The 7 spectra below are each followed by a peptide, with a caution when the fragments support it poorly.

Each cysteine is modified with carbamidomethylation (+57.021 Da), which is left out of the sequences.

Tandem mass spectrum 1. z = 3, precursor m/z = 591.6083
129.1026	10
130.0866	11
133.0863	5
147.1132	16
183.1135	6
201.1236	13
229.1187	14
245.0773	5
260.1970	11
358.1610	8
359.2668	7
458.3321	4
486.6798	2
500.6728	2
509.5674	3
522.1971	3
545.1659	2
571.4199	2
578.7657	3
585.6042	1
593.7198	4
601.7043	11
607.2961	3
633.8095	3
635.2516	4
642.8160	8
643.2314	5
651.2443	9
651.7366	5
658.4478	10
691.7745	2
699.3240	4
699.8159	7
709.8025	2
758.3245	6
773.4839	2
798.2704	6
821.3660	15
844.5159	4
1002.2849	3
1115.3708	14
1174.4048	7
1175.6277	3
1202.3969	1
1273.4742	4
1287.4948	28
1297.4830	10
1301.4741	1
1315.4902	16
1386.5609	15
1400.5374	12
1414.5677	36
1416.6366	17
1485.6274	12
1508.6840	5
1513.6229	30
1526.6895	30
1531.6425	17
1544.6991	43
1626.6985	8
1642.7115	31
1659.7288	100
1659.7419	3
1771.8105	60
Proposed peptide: LDEMAAEMADSIVVLK + a calcium ion in place of two protons (+37.947 Da) (site open) (confidence 0.90)
Fragment assignments: 147.1132: y(1), 260.1970: y(2), 359.2668: y(3), 458.3321: y(4), 571.4199: y(5), 658.4478: y(6), 773.4839: y(7), 844.5159: y(8), 607.2961: y(11)^2, 642.8160: y(12)^2, 1544.6991: y(14), 1659.7288: y(15), 229.1187: b(2), 358.1610: b(3), 798.2704: b(7), 1115.3708: b(10), 1202.3969: b(11), 1315.4902: b(12), 1414.5677: b(13), 1513.6229: b(14), 1626.6985: b(15), 129.1026: y(1)-H2O, 130.0866: y(1)-NH3, 633.8095: y(12)-H2O^2, 699.3240: y(13)-H2O^2, 699.8159: y(13)-NH3^2, 1526.6895: y(14)-H2O, 1642.7115: y(15)-NH3, 821.3660: y(15)-H2O^2, 1297.4830: b(12)-H2O, 201.1236: a(2), 1174.4048: a(11), 1287.4948: a(12), 1386.5609: a(13), 1485.6274: a(14), 585.6042: parent-H2O^3, 245.0773: int. DE

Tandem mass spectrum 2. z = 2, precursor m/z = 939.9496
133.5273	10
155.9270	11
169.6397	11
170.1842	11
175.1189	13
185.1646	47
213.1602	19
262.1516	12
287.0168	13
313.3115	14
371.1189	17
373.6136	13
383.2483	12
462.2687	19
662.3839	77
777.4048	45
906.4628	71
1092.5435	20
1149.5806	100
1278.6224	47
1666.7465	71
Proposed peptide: LVGDDTEGSVEN[Deamidated]SLSISR (confidence 0.99)
Backbone bonds with an ion: 10 of 17
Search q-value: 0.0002
Protein match: Uncharacterized protein LOC113505626 isoform X1 (LOC113505626, A0A7E5WTR7)
Residues: 341-358
Residues the ladder does not order: L1-V2, G3-T6, S9-V10, S13-L14, S15-I16
Fragment assignments: 175.1189: y(1), 262.1516: y(2), 462.2687: y(4), 662.3839: y(6), 777.4048: y(7), 906.4628: y(8), 1092.5435: y(10), 1149.5806: y(11), 1278.6224: y(12), 1666.7465: y(16), 213.1602: b(2), 185.1646: a(2)

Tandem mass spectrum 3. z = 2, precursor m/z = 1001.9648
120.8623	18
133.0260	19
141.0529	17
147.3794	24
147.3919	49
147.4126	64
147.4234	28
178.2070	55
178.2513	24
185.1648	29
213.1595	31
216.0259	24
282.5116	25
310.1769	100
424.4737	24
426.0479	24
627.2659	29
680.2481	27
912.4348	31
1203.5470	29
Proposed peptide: LVSDAENAYQTAISDN[Deamidated]YK (confidence 0.90)
Backbone bonds with an ion: 5 of 17
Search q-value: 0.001
Protein match: F-actin-capping protein subunit alpha (LOC113502320, A0A7E5WH02)
Residues: 235-252
Residues the ladder does not order: L1-V2, S3-A8, Y9-Q10, T11-I13, S14-N16, Y17-K18
Fragment assignments: 310.1769: y(2), 627.2659: y(5), 912.4348: y(8), 1203.5470: y(10), 213.1595: b(2), 185.1648: a(2)

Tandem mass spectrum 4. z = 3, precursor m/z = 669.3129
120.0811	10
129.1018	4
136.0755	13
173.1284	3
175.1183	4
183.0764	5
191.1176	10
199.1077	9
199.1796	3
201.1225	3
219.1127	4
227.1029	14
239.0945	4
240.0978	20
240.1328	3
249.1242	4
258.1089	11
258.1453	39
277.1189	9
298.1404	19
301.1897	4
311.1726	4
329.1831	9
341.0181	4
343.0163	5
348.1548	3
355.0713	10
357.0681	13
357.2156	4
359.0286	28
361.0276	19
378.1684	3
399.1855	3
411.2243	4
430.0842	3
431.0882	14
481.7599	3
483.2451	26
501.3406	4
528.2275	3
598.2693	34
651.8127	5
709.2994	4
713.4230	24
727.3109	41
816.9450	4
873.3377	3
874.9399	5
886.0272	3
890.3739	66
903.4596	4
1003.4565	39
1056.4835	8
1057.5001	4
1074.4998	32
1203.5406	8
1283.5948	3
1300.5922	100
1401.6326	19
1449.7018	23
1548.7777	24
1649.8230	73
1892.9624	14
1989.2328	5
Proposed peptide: SGLAFETPEALYEN[Deamidated]GNHR (confidence 0.99)
Backbone bonds with an ion: 11 of 17
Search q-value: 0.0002
Protein match: Non-lysosomal glucosylceramidase (LOC113497787, A0A7E5VY89)
Residues: 898-915
Residues the ladder does not order: S1-L3, F5-E6, A10-L11, G15-H17
Fragment assignments: 175.1183: y(1), 483.2451: y(4), 598.2693: y(5), 727.3109: y(6), 890.3739: y(7), 1074.4998: y(9), 1203.5406: y(10), 1300.5922: y(11), 1401.6326: y(12), 258.1453: b(3), 329.1831: b(4), 709.2994: y(6)-H2O, 873.3377: y(7)-NH3, 1056.4835: y(9)-H2O, 240.1328: b(3)-H2O, 311.1726: b(4)-H2O, 301.1897: a(4), 191.1176: int. AF-CO, 199.1077: int. TP, 219.1127: int. AF, 227.1029: int. PE, 249.1242: int. FE-CO, 277.1189: int. FE, 298.1404: int. PEA, 348.1548: int. AFE, 378.1684: int. FET, 399.1855: int. TPEA, 411.2243: int. PEAL, 120.0811: imm. F, 136.0755: imm. Y

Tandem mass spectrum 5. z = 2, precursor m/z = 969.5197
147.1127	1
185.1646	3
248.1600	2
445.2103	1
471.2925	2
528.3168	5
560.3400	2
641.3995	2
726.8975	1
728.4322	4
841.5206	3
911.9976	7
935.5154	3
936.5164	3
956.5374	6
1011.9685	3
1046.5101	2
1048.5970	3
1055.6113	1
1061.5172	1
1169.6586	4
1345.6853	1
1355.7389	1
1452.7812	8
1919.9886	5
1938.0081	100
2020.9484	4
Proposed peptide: IVN[Deamidated]ASPWNVDLSIGPNIK (confidence 0.90)
Backbone bonds with an ion: 11 of 17
Residues the ladder does not order: I1-S5, P15-I17
Fragment assignments: 147.1127: y(1), 471.2925: y(4), 528.3168: y(5), 641.3995: y(6), 728.4322: y(7), 841.5206: y(8), 956.5374: y(9), 1055.6113: y(10), 1169.6586: y(11), 1355.7389: y(12), 1452.7812: y(13), 726.8975: y(13)^2, 185.1646: a(2)

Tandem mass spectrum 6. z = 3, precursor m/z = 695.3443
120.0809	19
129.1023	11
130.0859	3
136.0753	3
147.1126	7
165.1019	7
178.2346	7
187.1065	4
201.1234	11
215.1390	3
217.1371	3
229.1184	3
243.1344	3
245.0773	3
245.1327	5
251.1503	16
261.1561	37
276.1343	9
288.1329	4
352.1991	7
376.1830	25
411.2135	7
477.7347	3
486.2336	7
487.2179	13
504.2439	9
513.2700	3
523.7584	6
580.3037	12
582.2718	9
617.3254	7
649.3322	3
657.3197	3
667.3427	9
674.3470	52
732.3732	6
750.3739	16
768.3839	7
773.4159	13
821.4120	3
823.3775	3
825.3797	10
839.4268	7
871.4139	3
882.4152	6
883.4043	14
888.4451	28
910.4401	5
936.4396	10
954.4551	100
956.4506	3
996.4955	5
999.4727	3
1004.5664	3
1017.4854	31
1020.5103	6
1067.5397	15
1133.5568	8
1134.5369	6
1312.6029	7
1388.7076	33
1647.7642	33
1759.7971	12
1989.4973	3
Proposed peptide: LHTLDSTADIEDVGLQN[Deamidated]NK (confidence 0.90); else LHTLDSTADIEDVGLQNN[Deamidated]K (confidence 0.05)
These differ only in where the modification sits.
Backbone bonds with an ion: 16 of 18
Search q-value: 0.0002
Protein match: Zinc finger CCHC domain-containing protein 9-like (LOC113507649, A0A7E5X0Y8)
Residues: 403-421
Residues the ladder does not order: L1-H2, L4-D5
Fragment assignments under the best match: 147.1126: y(1), 261.1561: y(2), 376.1830: y(3), 504.2439: y(4), 617.3254: y(5), 674.3470: y(6), 773.4159: y(7), 888.4451: y(8), 1017.4854: y(9), 251.1503: b(2), 352.1991: b(3), 580.3037: b(5), 667.3427: b(6), 768.3839: b(7), 839.4268: b(8), 954.4551: b(9), 477.7347: b(9)^2, 1067.5397: b(10), 129.1023: y(1)-H2O, 130.0859: y(1)-NH3, 486.2336: y(4)-H2O, 487.2179: y(4)-NH3, 657.3197: y(6)-NH3, 871.4139: y(8)-NH3, 999.4727: y(9)-H2O, 649.3322: b(6)-H2O, 750.3739: b(7)-H2O, 821.4120: b(8)-H2O, 411.2135: b(8)-H2O^2, 936.4396: b(9)-H2O, 201.1234: int. LD-CO, 215.1390: int. TL, 229.1184: int. LD, 243.1344: int. IE, 245.0773: int. ED

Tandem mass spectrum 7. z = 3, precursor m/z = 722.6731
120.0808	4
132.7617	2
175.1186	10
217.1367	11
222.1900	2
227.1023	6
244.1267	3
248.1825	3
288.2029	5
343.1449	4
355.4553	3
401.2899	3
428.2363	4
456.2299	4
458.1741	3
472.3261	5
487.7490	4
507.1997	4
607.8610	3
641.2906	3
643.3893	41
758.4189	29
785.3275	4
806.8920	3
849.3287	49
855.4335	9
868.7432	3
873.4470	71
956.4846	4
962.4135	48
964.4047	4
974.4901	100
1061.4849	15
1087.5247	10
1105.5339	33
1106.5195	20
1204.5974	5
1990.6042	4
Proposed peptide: MLM[Oxidation]DPMGGIVMTN[Deamidated]DGNAILR (confidence 0.50); else M[Oxidation]LMDPMGGIVMTN[Deamidated]DGNAILR (confidence 0.45)
These differ only in where the modification sits.
Fragment assignments under the best match: 175.1186: y(1), 288.2029: y(2), 401.2899: y(3), 472.3261: y(4), 643.3893: y(6), 758.4189: y(7), 873.4470: y(8), 974.4901: y(9), 487.7490: y(9)^2, 1105.5339: y(10), 1204.5974: y(11), 507.1997: b(4), 849.3287: b(8), 962.4135: b(9), 1061.4849: b(10), 855.4335: y(8)-H2O, 956.4846: y(9)-H2O, 1087.5247: y(10)-H2O, 785.3275: b(8)-CH4SO, 217.1367: a(2), 343.1449: int. PMGG, 456.2299: int. PMGGI

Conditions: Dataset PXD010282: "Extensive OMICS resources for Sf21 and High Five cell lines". The study's record names Spodoptera frugiperda and Trichoplusia ni. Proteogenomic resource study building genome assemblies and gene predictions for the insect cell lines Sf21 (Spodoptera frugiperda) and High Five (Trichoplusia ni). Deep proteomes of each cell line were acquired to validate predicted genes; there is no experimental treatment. Proteolysis was carried out with trypsin. Fragments with a clear isotope pattern were recalculated as singly charged ions.